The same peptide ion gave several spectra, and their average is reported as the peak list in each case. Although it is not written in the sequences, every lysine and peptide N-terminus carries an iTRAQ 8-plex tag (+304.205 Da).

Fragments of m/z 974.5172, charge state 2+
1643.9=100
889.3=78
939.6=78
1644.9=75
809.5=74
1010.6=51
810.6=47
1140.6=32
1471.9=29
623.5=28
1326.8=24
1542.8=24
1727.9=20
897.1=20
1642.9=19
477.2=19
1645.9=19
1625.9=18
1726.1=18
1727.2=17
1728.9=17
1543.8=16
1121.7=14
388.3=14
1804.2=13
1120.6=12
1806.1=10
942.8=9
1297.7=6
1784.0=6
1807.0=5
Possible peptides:
1) TAFWEAEGETAK, probability 0.99
Formula: C74[13C]14H134N20[15N]2O27 | Theoretical neutral mass: 1947.0199 Da | Explained intensity: 38% | Backbone bonds with an ion: 6 of 11 | From protein: Copper transport protein ATX1 (ATX1, Q94BT9) | Protein positions: 64-75 | Residues the ladder does not order: F3-E5, G8-E9, T10-K12
Explained peaks: b5 (939.6), y5 (809.5), b6 (1010.6), y10 (1471.9), y3 (623.5), y11 (1542.8), b2 (477.2), y11 M+1 (1543.8), b7-H2O or y8-NH3 (1121.7), y8-H2O (1120.6), a9 (1297.7)

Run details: The sample under study is from Arabidopsis thaliana. Precursor fragmentation: CID. Fragment tolerance: 0.5 m/z.